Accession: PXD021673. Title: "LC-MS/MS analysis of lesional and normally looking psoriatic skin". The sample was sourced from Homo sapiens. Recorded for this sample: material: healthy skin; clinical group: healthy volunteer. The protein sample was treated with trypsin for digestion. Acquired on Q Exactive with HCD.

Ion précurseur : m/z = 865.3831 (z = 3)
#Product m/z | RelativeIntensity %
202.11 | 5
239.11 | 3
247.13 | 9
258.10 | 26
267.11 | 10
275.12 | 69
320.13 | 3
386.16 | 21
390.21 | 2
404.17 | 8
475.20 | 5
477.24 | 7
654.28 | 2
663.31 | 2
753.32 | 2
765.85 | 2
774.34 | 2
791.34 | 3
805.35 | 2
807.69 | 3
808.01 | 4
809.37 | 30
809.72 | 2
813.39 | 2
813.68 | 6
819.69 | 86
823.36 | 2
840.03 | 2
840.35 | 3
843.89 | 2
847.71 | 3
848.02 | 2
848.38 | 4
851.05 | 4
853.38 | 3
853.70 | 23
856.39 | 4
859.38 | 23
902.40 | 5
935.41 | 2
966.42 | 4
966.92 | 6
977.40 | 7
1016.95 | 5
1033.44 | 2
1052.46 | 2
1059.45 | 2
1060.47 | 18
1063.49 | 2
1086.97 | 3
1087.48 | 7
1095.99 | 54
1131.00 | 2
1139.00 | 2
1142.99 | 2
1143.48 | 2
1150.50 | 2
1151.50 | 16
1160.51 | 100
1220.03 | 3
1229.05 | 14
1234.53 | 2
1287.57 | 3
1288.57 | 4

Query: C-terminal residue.
Residue: arginine (R).

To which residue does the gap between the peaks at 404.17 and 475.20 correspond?
The gap is 71.03, which matches alanine (A), residue mass 71.04.

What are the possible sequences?
HHEASTQADSSRHSQSGQGESAGSR, 99%

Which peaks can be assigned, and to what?
239.11 = int(HE-28); 247.13 = a2; 267.11 = int(HE); 275.12 = b2; 386.16 = b3-18; 390.21 = y4; 404.17 = b3; 475.20 = b4; 477.24 = y5; 654.28 = b12(2+); 663.31 = y7; 765.85 = y15(2+); 774.34 = y8-17; 791.34 = b7; 809.37 = y16(2+); 819.69 = y24(3+); 848.38 = y9; 859.38 = precursor-18(3+); 902.40 = b17(2+); 935.41 = y10; 966.42 = b18(2+); 966.92 = b18(2+) iso1; 977.40 = b9; 1016.95 = y20(2+); 1059.45 = b20(2+); 1060.47 = y21(2+); 1063.49 = y11; 1086.97 = y22-18(2+); 1087.48 = y22-17(2+); 1095.99 = y22(2+); 1150.50 = y12; 1151.50 = y23-18(2+); 1160.51 = y23(2+); 1220.03 = y24-18(2+); 1229.05 = y24(2+); 1287.57 = y13; 1288.57 = y13 iso1